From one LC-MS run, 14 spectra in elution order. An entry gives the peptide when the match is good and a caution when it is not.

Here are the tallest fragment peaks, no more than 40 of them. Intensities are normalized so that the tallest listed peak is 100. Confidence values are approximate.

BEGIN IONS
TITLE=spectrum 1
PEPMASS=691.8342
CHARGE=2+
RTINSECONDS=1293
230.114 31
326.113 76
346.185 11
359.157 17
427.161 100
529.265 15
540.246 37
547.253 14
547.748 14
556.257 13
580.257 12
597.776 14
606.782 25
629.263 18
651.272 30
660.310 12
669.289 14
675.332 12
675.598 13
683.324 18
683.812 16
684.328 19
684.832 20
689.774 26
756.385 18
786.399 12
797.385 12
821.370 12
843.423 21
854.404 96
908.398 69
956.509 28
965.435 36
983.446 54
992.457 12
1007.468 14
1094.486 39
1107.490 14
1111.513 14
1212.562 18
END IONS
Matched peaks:
230.114,internal-TQ
326.113,y2
359.157,internal-TQE
427.161,y3
529.265,b5
540.246,y4
547.253,y9-H2O(2+)
547.748,y9-NH3(2+)
556.257,y9(2+)
597.776,y10-H2O(2+)
606.782,y10(2+)
651.272,y5-H2O
669.289,y5
683.324,precursor-NH3(2+)
797.385,y6
843.423,b8
854.404,y7
956.509,b9
965.435,y8-H2O
983.446,y8
1094.486,y9-NH3
1111.513,y9
1212.562,y10
Best match: VATQEGKEITC(triox)R (confidence 85%) or another sequence or form (confidence 15%)
Calculated mass: 1381.6507 Da
Intensity explained: 70%
Bond coverage: 9 of 11
Taxon: Homo sapiens
Precursor neutral mass: 1381.654 Da

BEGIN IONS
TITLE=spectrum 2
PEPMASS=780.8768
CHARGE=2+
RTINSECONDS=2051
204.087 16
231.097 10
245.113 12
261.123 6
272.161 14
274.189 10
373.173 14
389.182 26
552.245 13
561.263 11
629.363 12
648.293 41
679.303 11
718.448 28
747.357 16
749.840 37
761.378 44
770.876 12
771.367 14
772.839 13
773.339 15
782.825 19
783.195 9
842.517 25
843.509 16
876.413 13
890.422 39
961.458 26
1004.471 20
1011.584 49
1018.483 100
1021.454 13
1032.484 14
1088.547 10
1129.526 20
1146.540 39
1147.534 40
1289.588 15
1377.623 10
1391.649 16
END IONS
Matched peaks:
272.161,b3
373.173,internal-TE(me)Q
561.263,y4
648.293,y5
761.378,y6
890.422,y7
961.458,y8
1018.483,y9
1146.540,y10
1147.534,y10 iso1
1289.588,y11
Best match: AVTE(me)QGAELSNEE(me)R (confidence 45%) or AVTE(me)QGAELSNE(me)ER (confidence 45%)
These differ only in where the modification sits.
Taxon: Homo sapiens
Precursor neutral mass: 1559.739 Da

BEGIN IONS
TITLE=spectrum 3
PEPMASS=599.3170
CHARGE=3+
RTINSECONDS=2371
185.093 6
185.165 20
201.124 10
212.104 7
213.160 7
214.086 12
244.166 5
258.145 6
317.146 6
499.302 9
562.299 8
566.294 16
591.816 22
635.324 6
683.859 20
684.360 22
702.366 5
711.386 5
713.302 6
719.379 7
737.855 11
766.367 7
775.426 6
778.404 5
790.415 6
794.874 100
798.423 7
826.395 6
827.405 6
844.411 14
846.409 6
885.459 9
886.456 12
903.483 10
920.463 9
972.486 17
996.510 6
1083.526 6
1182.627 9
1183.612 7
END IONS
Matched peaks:
201.124,b2
258.145,internal-SLG
317.146,internal-SSAA
591.816,y12(2+)
683.859,y14(2+)
684.360,y14(2+) iso1
711.386,y7
719.379,y15(2+)
798.423,y8
885.459,y9
972.486,y10
1182.627,y12
Best match: LSSAAPSPLSSSLGTAGHR (confidence 99%)
Calculated mass: 1794.9224 Da
Intensity explained: 30%
Bond coverage: 8 of 18
Taxon: Homo sapiens
Precursor neutral mass: 1794.929 Da

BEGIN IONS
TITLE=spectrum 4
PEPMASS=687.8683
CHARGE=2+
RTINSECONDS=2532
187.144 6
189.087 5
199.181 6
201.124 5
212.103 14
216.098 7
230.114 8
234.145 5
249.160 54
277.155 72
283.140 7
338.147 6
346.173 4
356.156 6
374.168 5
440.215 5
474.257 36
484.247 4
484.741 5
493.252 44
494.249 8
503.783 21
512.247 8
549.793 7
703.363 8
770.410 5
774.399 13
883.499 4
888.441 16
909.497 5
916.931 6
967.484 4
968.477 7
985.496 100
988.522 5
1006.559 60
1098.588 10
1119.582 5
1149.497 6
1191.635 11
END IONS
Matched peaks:
212.103,internal-PN
230.114,internal-TQ
234.145,y2
249.160,a2
277.155,b2
283.140,internal-PNA
474.257,y4
484.247,y9-H2O(2+)
484.741,y9-NH3(2+)
493.252,y9(2+)
512.247,internal-PNATQ
549.793,y10(2+)
703.363,y6
774.399,y7
888.441,y8
967.484,y9-H2O
968.477,y9-NH3
985.496,y9
1098.588,y10
Best match: YLIPNATQPE(me)SK (confidence 85%) or another sequence or form (confidence 15%)
Calculated mass: 1373.7191 Da
Intensity explained: 69%
Bond coverage: 7 of 11
Taxon: Homo sapiens
Precursor neutral mass: 1373.722 Da

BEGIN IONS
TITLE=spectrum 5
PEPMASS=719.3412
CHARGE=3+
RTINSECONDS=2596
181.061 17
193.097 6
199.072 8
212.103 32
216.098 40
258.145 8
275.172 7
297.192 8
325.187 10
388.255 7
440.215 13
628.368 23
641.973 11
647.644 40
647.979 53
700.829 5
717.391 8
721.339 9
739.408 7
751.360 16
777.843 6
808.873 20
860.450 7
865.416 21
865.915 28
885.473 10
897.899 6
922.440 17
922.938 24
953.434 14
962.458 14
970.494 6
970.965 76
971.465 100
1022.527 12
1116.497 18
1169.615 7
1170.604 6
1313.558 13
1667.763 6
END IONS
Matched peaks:
199.072,b2-NH3
212.103,internal-PN
216.098,b2
258.145,y2-NH3
275.172,y2
325.187,internal-PNL
388.255,y3
440.215,internal-PNLD
628.368,y5
647.644,y16(3+)
647.979,y16(3+) iso1
751.360,y12(2+)
808.873,y13(2+)
865.416,y14(2+)
865.915,y14(2+) iso1
885.473,y7
922.440,y15(2+)
922.938,y15(2+) iso1
962.458,y16-NH3(2+)
970.965,y16(2+)
971.465,y16(2+) iso1
1022.527,y8
Best match: SQPNLDTC(cam)AFHEQPE(me)LQK (confidence 85%) or another sequence or form (confidence 15%)
Calculated mass: 2155.0004 Da
Intensity explained: 79%
Bond coverage: 10 of 17
Precursor neutral mass: 2155.002 Da

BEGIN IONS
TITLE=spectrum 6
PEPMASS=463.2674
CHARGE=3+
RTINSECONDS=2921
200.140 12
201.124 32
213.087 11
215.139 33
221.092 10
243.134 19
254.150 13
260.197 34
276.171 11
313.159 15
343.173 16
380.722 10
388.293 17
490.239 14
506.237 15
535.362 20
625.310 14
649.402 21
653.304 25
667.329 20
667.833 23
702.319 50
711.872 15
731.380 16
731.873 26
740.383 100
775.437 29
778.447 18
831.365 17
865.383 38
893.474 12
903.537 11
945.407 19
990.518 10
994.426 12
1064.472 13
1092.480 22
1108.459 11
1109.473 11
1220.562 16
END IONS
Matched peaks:
215.139,a2
243.134,b2
775.437,y7
903.537,y8
Best match: IEVE(me)KPFAIAKE (confidence 35%) or another sequence or form (confidence 65%)
Precursor neutral mass: 1386.780 Da

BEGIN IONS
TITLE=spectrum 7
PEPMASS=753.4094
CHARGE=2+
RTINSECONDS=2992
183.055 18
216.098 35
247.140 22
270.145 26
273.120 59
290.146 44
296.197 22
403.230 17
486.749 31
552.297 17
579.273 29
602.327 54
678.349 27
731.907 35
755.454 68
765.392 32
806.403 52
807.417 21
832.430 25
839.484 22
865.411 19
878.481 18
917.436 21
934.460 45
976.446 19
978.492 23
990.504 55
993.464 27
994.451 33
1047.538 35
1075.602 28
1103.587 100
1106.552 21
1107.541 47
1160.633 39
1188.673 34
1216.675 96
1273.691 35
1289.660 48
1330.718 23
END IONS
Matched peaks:
216.098,y2-NH3
273.120,y3-NH3
290.146,y3
403.230,y4
486.749,b10-H2O(2+)
552.297,b11(2+)
832.430,b8
990.504,b10
1103.587,b11
1188.673,a12
1216.675,b12
1273.691,b13
1330.718,b14
Best match: YRPASASVSALIGGR(cit) (confidence 40%) or another sequence or form (confidence 60%)
Precursor neutral mass: 1504.804 Da

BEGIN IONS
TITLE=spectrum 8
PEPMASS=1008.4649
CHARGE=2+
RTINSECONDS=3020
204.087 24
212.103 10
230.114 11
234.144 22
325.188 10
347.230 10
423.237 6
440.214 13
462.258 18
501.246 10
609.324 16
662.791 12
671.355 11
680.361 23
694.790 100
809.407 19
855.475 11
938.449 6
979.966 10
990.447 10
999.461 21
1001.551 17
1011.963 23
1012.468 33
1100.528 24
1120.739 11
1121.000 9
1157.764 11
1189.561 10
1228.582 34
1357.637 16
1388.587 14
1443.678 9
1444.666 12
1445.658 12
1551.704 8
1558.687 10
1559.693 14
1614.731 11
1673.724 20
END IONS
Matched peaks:
212.103,b2-H2O
230.114,b2
234.144,y2
325.188,b3-H2O
347.230,y3
440.214,b4-H2O
462.258,y4
609.324,y5
680.361,y6
809.407,y7
999.461,precursor-H2O(2+)
1100.528,y9
1228.582,y11
1357.637,y12
1444.666,y13
1445.658,y13 iso1
1558.687,y14
1559.693,y14 iso1
1673.724,y15
Best match: QTIDNSQ(deam)GAYQEAFDISK (confidence 80%) or QTIDN(deam)SQGAYQEAFDISK (confidence 15%)
These differ only in where the modification sits.
Taxon: Homo sapiens
Precursor neutral mass: 2014.915 Da

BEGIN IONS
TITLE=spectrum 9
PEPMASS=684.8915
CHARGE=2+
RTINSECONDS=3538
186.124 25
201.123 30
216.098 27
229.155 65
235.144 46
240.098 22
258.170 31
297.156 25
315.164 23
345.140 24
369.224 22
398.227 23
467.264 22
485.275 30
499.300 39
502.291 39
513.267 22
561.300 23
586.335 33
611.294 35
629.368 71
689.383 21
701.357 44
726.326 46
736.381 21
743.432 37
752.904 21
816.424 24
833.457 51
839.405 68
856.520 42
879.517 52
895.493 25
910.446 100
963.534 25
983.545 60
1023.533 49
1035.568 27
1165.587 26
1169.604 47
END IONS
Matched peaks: nothing assigned
Best match: none found
Precursor neutral mass: 1367.768 Da

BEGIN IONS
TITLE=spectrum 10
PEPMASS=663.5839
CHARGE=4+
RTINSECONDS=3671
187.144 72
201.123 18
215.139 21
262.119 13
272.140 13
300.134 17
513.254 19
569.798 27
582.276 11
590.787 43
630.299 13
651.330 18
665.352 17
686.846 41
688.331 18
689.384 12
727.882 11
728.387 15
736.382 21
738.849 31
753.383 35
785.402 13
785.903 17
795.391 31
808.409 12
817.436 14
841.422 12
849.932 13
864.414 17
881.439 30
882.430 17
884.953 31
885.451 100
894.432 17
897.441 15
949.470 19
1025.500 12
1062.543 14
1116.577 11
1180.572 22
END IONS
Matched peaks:
513.254,b8(2+)
569.798,b9(2+)
582.276,y10-NH3(2+)
590.787,y10(2+)
651.330,b10(2+)
686.846,b11(2+)
689.384,y7-CH4SO
736.382,b12(2+)
753.383,y7
864.414,y8-NH3
881.439,y8
897.441,b7
1025.500,b8
1116.577,y10-CH4SO
1180.572,y10
Best match: RKAFC(cam)SFQIYAVPW(ox)QGTM(ox)TLSK (confidence 35%) or another sequence or form (confidence 65%)
Precursor neutral mass: 2650.306 Da

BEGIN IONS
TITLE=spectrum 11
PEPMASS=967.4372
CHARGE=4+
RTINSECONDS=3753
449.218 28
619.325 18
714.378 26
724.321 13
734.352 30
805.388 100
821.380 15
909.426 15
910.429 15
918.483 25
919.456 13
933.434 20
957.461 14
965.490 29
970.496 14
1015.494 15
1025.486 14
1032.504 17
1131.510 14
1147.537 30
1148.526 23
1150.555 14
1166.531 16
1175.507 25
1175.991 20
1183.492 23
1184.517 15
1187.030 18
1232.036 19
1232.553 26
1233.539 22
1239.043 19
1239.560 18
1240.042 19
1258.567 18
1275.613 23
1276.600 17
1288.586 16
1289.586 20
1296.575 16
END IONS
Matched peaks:
449.218,y4
619.325,y6
734.352,y7
805.388,y8
910.429,y17(2+)
918.483,y9
1015.494,y10-NH3
1032.504,y10
1147.537,y11
1183.492,b21(2+)
1240.042,b22(2+)
1258.567,y12-NH3
1275.613,y12
1289.586,precursor(3+)
1296.575,b23(2+)
Best match: YWC(cam)NDGKTP(ox)GAVNAC(cam)HLSC(cam)SALLQDNIADAVAC(cam)AK (confidence 20%) or YW(ox)C(cam)NDGKTPGAVNAC(cam)HLSC(cam)SALLQDNIADAVAC(cam)AK (confidence 15%) or another sequence or form (confidence 65%)
These differ only in where the modification sits.
Precursor neutral mass: 3865.720 Da

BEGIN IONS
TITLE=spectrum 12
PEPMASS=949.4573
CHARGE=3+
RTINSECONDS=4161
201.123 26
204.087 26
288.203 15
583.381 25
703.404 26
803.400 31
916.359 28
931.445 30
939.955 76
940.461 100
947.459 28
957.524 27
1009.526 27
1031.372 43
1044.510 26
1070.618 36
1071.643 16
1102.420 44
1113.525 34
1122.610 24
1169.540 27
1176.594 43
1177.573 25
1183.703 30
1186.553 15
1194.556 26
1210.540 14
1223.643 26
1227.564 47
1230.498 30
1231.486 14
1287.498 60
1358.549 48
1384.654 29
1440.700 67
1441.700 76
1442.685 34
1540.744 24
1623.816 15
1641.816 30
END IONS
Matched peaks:
583.381,b5
916.359,y6
957.524,b8
1031.372,y7
1070.618,b9
1102.420,y8
1183.703,b10
1230.498,y10
1287.498,y11
1358.549,y12
Best match: KVIEINPYLLGTM(ox)AGGAADC(cam)SFW(diox)ER (confidence 35%) or another sequence or form (confidence 65%)
Precursor neutral mass: 2845.350 Da

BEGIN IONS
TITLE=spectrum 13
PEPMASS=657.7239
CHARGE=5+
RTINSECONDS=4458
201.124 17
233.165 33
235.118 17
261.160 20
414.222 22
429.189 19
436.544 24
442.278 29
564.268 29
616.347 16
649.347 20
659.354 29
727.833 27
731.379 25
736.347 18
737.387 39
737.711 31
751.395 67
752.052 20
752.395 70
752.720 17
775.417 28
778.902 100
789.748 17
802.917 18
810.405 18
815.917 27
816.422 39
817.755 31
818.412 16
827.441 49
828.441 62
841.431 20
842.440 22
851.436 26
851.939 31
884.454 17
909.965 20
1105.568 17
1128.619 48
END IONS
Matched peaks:
564.268,b10(2+)
649.347,y10(2+)
727.833,b13(2+)
751.395,y12(2+)
815.917,y13(2+)
816.422,y13(2+) iso1
842.440,y14-H2O(2+)
851.436,y14(2+)
851.939,y14(2+) iso1
Best match: GNKPDFHLAM(ox)PTEQAEGFYNSFLEQLRK isolated at M+1 (confidence 55%) or another sequence or form (confidence 45%)
Precursor neutral mass: 3283.583 Da (M+1 peak)

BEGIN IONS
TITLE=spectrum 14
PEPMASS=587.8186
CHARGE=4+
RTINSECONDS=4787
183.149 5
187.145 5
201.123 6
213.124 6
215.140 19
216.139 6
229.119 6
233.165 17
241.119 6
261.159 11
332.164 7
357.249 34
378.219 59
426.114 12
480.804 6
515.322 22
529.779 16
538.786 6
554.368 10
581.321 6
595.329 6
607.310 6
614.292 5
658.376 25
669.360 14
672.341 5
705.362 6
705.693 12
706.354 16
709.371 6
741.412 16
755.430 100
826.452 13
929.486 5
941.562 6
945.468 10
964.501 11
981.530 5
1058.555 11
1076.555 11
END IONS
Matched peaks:
201.123,internal-DL-CO
213.124,internal-PE(me)-CO
229.119,internal-DL
233.165,internal-FI-CO
241.119,internal-PE(me)
261.159,internal-FI
357.249,y3
378.219,y7(2+)
515.322,y5
529.779,b9-H2O(2+)
538.786,b9(2+)
595.329,b10(2+)
658.376,y6
755.430,y7
826.452,y8
929.486,b8
1058.555,b9-H2O
1076.555,b9
Best match: ESKKEDLVFIFWAPE(me)SAPLK (confidence 40%) or another sequence or form (confidence 60%)
Precursor neutral mass: 2347.245 Da

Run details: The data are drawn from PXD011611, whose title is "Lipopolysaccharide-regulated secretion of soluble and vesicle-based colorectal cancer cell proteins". Sample: Homo sapiens. Recorded for this sample: health: colorectal cancer. Protease used: trypsin. Measured on Q Exactive (HCD).